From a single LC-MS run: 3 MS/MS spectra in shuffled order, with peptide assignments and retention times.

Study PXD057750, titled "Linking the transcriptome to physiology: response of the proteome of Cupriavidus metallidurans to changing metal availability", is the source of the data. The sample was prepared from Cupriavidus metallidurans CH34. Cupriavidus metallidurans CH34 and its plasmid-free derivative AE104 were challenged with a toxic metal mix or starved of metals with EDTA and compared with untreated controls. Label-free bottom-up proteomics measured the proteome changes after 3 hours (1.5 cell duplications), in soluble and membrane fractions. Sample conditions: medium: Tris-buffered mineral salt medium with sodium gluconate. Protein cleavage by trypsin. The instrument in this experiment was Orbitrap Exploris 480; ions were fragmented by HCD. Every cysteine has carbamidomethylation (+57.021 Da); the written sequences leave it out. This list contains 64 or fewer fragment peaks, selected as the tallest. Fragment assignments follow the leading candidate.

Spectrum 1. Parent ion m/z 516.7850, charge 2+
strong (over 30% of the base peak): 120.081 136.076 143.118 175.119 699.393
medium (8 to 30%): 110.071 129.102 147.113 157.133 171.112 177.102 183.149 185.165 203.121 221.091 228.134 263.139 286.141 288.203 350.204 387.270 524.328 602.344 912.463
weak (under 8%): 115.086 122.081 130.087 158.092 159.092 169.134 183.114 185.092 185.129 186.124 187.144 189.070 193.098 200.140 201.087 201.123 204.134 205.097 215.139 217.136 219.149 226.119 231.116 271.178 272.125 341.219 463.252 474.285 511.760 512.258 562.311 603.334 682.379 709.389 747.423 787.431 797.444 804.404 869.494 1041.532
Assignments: 136.076: Imm-Y | 158.092: y1-NH3+ | 159.092: Imm-W | 175.119: y1+ | 193.098: a2+ | 221.091: b2+ | 271.178: y2-NH3+ | 288.203: y2+ | 350.204: y5++ | 474.285: y3+ | 602.344: y4+ | 682.379: y5-NH3+ | 699.393: y5+ | 869.494: y7+
Assignment: YGLPQWLR
Confidence in the match: near certain, 99%
Other contenders: none
tR = 98.3 min

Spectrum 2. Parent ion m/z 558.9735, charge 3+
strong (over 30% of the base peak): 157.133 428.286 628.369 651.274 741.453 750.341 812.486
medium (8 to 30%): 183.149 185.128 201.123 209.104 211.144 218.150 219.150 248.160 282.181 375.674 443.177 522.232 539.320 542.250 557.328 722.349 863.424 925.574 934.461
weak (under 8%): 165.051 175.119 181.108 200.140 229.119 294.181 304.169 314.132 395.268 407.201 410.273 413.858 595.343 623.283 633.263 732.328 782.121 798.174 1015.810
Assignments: 157.133: internal LA-CO | 181.108: a2+ | 183.149: internal PL-CO | 185.128: internal LA | 200.140: y2-H2O+ | 201.123: y2-NH3+ | 209.104: b2+ | 211.144: internal PL | 218.150: y2+ | 229.119: internal EV | 282.181: internal PLA | 314.132: internal PTD | 375.674: b7++ | 407.201: b4+ | 410.273: y4-H2O+ | 428.286: y4+ | 443.177: internal PTDE | 522.232: b5+ | 539.320: y5-H2O+ | 557.328: y5+ | 628.369: y6+ | 633.263: b6-H2O+ | 651.274: b6+ | 722.349: a7+ | 732.328: b7-H2O+ | 741.453: y7+ | 750.341: b7+ | 812.486: y8+ | 863.424: b8+ | 925.574: y9+ | 934.461: b9+
Assignment: HAPTDEVLALAEPLAK
Confidence in the match: near certain, 99%
Other contenders: none
tR = 102.7 min

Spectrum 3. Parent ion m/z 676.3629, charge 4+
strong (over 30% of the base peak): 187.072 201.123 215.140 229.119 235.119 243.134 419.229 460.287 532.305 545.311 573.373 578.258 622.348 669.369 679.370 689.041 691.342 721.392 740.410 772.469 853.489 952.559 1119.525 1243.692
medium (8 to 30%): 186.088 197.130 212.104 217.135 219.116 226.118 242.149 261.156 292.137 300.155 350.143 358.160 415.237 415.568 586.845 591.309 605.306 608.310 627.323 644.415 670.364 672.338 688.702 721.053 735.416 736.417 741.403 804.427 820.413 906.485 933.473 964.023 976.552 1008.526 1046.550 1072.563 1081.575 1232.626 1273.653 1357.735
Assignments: 186.088: internal AGG | 187.072: b2+ | 201.123: internal LS | 212.104: internal NP | 215.140: internal IE-CO | 229.119: internal DI | 235.119: internal PH | 243.134: internal IE | 261.156: y3+ | 300.155: b3+ | 350.143: internal PHD | 358.160: internal DIE | 415.237: y13+++ | 415.568: y13+++ M+1 | 419.229: y5+ | 532.305: y6+ | 545.311: y11++ | 578.258: internal PHDVE | 622.348: y13++ | 669.369: y7+ | 670.364: y14-H2O++ | 679.370: y14++ | 688.702: y20+++ | 689.041: y20+++ M+1 | 691.342: internal PHDVEI | 721.053: y21+++ | 740.410: y8+ | 853.489: y9+ | 952.559: y10+ | 964.023: y19++ | 1008.526: b19-H2O++ | 1072.563: y21-NH3++ | 1119.525: b10+ | 1232.626: b11+ | 1243.692: y13+ | 1357.735: y14+
Assignment: ADIELPHDVEIINPGHVIAHLSAGGK
Confidence in the match: near certain, 99%
Other contenders: none
tR = 132.4 min